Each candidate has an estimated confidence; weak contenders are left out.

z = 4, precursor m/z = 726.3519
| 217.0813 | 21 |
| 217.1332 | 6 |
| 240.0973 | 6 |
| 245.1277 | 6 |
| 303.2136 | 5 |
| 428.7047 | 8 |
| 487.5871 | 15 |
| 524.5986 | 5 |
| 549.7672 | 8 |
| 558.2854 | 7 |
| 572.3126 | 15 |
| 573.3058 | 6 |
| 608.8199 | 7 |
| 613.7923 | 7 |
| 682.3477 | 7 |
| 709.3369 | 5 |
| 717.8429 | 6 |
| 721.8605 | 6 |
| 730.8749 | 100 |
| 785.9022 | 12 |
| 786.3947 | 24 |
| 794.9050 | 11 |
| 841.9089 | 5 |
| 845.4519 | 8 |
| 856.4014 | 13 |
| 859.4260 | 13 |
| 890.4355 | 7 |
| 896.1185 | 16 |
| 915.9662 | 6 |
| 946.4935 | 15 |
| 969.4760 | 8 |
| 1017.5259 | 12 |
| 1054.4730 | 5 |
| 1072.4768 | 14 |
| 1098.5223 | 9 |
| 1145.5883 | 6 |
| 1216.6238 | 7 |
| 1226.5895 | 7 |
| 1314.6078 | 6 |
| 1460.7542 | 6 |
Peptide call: SEPVKEEGSELEQPFAQATSSVGPDRK (very strong, 99%)
Mods: none
Elemental formula: C123H196N34O47
Error: -7.1 ppm
Intensity explained: 81%
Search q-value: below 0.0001
Source protein: Scaffold attachment factor B1 isoform X2 (Safb, A0A9J7FZ43)
Species: Cricetulus griseus
Residues the ladder does not order: S1-E2, P3-G8, S9-E10, S20-V22, G23-D25, R26-K27
Interpreted peaks: 730.8749 [y14^2] | 786.3947 [y15-17^2] | 217.0813 [b2] | 896.1185 [y25^3] | 572.3126 [y5] | 946.4935 [y9] | 487.5871 [y14^3] | 1072.4768 [b10] | 859.4260 [y16^2] | 856.4014 [b8] | 1017.5259 [y10] | 785.9022 [y15-18^2] | 794.9050 [y15^2] | 845.4519 [y8] | 428.7047 [b8^2] | 608.8199 [y12^2] | 682.3477 [y13^2] | 1216.6238 [y12] | 1145.5883 [y11] | 245.1277 [internal-PF] | 915.9662 [y17^2] | 1460.7542 [y14] | 217.1332 [internal-PF-28] | 721.8605 [precursor-18^4] | 1314.6078 [b12] | 1054.4730 [b10-18] | 303.2136 [y2]

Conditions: Derived from Cricetulus griseus. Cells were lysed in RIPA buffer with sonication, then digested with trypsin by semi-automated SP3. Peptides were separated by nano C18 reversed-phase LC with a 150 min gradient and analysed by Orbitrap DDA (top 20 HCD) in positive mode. Experimental condition: strain: CHO-K1 (monoclonal antibody producing); material: cells; medium: SFM-II; treatment: temperature shift to 31 °C. Digestion: trypsin. These are HCD spectra acquired on Orbitrap Eclipse.